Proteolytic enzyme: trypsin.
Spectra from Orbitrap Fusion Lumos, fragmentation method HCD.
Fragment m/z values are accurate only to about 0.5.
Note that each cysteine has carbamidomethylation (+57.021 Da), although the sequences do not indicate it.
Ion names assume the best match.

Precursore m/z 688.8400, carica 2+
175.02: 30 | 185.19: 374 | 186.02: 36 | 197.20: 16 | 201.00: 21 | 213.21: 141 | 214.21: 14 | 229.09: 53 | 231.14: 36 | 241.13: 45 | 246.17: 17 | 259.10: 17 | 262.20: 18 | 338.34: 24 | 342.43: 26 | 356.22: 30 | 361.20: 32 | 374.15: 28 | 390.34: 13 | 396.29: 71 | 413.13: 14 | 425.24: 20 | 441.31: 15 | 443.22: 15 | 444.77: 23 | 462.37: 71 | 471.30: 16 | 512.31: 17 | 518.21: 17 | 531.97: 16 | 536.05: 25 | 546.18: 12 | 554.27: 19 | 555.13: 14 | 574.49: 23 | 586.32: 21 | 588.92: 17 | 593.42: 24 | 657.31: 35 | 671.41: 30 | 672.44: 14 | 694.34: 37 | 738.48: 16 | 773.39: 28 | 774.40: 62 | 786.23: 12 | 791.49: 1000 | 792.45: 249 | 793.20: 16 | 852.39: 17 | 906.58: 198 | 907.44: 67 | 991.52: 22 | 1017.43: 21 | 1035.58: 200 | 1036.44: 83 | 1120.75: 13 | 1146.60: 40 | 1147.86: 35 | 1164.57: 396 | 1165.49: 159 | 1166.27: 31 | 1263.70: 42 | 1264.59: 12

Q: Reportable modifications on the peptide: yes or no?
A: None.

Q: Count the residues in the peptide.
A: Length: 12 residues.

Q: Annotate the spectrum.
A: y2 = 262.20; y3 = 361.20; y4 = 462.37; y5 = 593.42; y6 = 694.34; y7 = 791.49; y7++ = 396.29; y8 = 906.58; y9 = 1035.58; y10 = 1164.57; y11 = 1263.70; b2 = 213.21; b5 = 586.32; y7-H2O = 773.39; y7-NH3 = 774.40; y8-H2O++ = 444.77; y10-H2O = 1146.60; a2 = 185.19; y7 iso1 = 792.45; y8 iso1 = 907.44; y9 iso1 = 1036.44; y10 iso1 = 1165.49; y11 iso1 = 1264.59

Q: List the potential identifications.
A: LVEEDPTMTVSR (near certain)

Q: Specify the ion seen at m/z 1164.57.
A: Ion: y10. m/z: 1164.57. Corresponds to the last 10 residues (EEDPTMTVSR), charge 1+.

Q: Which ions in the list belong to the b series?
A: b2 and b5.

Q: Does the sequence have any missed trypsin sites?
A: None.

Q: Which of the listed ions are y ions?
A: y2, y3, y4, y5, y6, y7, y8, y9, y10 and y11.